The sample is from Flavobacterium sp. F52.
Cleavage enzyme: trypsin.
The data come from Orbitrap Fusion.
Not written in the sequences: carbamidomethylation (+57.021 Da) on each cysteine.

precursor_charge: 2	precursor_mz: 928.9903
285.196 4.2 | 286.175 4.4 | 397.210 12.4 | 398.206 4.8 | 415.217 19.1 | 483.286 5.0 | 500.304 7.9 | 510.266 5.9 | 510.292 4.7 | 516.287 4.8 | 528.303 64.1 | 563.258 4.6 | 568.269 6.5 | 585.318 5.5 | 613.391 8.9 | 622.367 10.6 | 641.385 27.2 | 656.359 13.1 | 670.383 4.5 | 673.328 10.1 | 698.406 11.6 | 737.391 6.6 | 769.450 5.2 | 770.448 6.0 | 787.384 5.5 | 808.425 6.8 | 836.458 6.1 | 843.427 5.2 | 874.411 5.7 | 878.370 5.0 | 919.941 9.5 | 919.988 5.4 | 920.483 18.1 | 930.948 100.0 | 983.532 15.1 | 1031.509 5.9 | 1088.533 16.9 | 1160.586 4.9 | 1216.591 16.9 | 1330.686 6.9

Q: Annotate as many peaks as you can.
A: 510.27 -> y4, 673.33 -> y5 +Y, 843.43 -> y7 +GL, 1031.51 -> y9 +TS, 1088.53 -> y10 +G, 1216.59 -> y12 +GA, 415.22 -> b4, 528.30 -> b5 +I, 641.39 -> b6 +I, 698.41 -> b7 +G, 769.45 -> b8 +A, 397.21 -> b4-H2O, 510.29 -> b5-H2O, 500.30 -> a5, 613.39 -> a6, 919.99 -> parent-H2O^2, 920.48 -> parent-NH3^2, 286.18 -> int TAI

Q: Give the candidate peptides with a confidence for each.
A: IETAIIGAGTSGLYTAYR
Probability correct: 99%

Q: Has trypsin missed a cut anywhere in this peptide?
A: Zero missed sites.

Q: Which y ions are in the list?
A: y4, y5, y7, y9, y10 and y12.

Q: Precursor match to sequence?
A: Theoretical m/z 928.9913; mass error -1.0 ppm.

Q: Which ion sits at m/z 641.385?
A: The peak at m/z 641.385 belongs to b6, i.e. the first 6 residues (IETAII), charge 1+.